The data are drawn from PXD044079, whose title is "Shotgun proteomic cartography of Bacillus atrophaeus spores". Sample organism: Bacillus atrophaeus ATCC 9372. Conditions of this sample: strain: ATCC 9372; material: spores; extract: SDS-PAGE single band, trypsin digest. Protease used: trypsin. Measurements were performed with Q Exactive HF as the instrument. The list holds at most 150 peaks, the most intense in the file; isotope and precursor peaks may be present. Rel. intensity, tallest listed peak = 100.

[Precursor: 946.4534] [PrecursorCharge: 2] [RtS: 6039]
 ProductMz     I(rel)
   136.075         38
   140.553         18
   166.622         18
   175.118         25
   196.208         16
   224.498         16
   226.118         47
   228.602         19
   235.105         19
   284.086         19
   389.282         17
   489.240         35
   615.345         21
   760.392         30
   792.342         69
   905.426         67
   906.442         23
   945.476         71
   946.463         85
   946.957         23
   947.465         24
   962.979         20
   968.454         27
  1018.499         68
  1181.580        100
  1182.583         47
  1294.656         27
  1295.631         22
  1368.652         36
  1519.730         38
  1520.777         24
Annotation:
y1 +R	175.118
y5	489.240
y8 +STD	792.342
y9 +L	905.426
y10 +I	1018.499
y11 +Y	1181.580
y12 +L	1294.656
y14^2+ +PQ	760.392
b3-H2O	284.086
PQ internal	226.118
PQLYI internal	615.345
imm Y	136.075
y11 M+1	1182.583
Assignment: EGDAPQLYILSTDGGEAR
Match confidence: 90%
Other candidates: none found
Mods: none; Elemental formula: C80H126N22O31; Monoisotopic mass: 1890.8959 Da; Matched intensity: 53%; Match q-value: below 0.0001; Source protein: Acylaminoacyl-peptidase (BATR1942_13940, A0ABM5M0R1); Species: Bacillus atrophaeus; Observed mass: 1890.892 Da; Residues the ladder does not order: E1-A4, P5-Q6, S11-D13, G14-A17